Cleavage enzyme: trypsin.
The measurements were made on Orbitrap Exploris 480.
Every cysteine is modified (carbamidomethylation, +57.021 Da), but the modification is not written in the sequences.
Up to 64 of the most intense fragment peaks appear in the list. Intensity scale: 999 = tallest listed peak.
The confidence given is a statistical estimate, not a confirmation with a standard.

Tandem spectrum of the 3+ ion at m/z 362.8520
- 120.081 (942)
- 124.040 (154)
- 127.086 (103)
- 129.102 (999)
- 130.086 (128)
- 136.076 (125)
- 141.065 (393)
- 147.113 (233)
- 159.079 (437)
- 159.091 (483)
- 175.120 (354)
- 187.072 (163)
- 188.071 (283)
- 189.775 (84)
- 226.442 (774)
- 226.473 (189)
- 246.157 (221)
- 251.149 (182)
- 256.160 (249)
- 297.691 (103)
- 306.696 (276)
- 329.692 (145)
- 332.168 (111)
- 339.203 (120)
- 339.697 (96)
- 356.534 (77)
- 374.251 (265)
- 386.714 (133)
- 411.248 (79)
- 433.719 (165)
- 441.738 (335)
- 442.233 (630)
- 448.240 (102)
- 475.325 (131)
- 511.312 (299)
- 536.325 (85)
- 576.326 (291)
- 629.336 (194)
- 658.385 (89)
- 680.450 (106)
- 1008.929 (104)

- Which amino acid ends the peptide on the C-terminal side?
  R (arginine).

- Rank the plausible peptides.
  - GEQNFHKAR [confident]

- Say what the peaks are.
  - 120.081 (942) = imm(F)
- 124.040 (154) = ?
- 127.086 (103) = ?
- 129.102 (999) = ?
- 130.086 (128) = ?
- 136.076 (125) = ?
- 141.065 (393) = ?
- 147.113 (233) = ?
- 159.079 (437) = a2
- 159.091 (483) = ?
- 175.120 (354) = y1
- 187.072 (163) = b2
- 188.071 (283) = ?
- 189.775 (84) = ?
- 226.442 (774) = ?
- 226.473 (189) = ?
- 246.157 (221) = y2
- 251.149 (182) = ?
- 256.160 (249) = y4^2
- 297.691 (103) = ?
- 306.696 (276) = ?
- 329.692 (145) = y5^2
- 332.168 (111) = ?
- 339.203 (120) = ?
- 339.697 (96) = ?
- 356.534 (77) = ?
- 374.251 (265) = y3
- 386.714 (133) = y6^2
- 411.248 (79) = ?
- 433.719 (165) = ?
- 441.738 (335) = ?
- 442.233 (630) = y7-17^2
- 448.240 (102) = ?
- 475.325 (131) = ?
- 511.312 (299) = y4
- 536.325 (85) = ?
- 576.326 (291) = ?
- 629.336 (194) = ?
- 658.385 (89) = y5
- 680.450 (106) = ?
- 1008.929 (104) = ?

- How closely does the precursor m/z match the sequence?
  The mass error is -2.3 ppm, as the calculated m/z is 362.8528.

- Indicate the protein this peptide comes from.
  Collagen alpha-2(VI) chain (COL6A2, P12110), residues 845 to 853.

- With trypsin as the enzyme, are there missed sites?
  Uncut after K7; total 1.

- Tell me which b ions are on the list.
  b2.